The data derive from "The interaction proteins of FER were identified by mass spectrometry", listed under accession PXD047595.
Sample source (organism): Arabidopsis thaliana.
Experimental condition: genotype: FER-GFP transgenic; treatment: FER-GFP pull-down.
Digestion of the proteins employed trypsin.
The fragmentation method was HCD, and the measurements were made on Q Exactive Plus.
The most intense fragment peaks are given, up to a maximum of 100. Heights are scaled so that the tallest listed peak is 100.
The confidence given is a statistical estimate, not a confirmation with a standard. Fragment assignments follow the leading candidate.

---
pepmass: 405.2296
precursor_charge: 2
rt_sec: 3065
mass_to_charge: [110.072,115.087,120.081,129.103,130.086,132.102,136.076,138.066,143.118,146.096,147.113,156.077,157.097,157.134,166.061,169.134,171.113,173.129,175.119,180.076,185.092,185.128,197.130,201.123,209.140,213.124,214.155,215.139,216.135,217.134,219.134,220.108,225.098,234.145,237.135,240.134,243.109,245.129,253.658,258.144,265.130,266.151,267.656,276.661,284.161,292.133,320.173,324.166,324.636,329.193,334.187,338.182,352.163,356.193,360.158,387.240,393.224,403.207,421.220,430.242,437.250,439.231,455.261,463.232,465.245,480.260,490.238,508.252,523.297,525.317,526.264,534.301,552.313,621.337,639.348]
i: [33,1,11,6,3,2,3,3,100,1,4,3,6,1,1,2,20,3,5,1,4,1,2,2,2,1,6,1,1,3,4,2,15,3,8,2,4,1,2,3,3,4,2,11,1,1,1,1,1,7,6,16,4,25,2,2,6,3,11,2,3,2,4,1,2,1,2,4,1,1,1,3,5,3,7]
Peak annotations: y1 132.102 | y2 219.134 | y3 356.193 | y4 455.261 | y5 552.313 | y5++ 276.661 | y6 639.348 | y6++ 320.173 | b2 171.113 | b3 258.144 | y2-H2O 201.123 | y3-H2O 338.182 | y4-H2O 437.250 | y5-H2O 534.301 | y5-H2O++ 267.656 | y6-H2O 621.337 | b3-H2O 240.134 | a2 143.118 | int. SP-CO 157.097 | int. PV-CO 169.134 | int. SP 185.092 | int. PV 197.130 | int. VH-CO 209.140 | int. HS 225.098 | int. VH 237.135 | int. SPV-H2O 266.151 | int. SPV 284.161 | int. VHS 324.166 | int. PVH 334.187 | int. SPVH 421.220 | imm. H 110.072
Ranked matches:
1. GISPVHSI (confidence 99%)
Formula: C36H60N10O11
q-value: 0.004
Precursor neutral mass: 808.445 Da
Peptide ends: one end was not made by the enzyme
Residues whose order the peaks leave open: G1-I2